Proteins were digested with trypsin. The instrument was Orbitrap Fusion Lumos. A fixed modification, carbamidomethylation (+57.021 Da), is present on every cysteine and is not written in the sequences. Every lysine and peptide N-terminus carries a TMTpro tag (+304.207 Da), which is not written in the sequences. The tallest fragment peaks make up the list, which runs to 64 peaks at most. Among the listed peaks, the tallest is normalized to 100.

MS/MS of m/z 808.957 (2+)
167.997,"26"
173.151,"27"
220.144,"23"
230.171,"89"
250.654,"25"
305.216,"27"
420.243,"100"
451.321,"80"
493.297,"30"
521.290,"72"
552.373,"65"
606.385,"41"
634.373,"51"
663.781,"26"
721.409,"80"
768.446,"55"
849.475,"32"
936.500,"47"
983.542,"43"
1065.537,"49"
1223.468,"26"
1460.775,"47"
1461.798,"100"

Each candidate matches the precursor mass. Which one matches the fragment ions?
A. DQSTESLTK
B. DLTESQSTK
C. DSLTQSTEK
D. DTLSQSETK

It's D: DTLSQSETK.

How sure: confident
Peak identities:
b1	420.243
b4	721.409
y1	451.321
b2	521.290
y2	552.373
y4	768.446
b3	634.373
b7	1065.537
b6	936.500
y6	983.542
a3	606.385
b5	849.475
a2	493.297
whole tag	305.216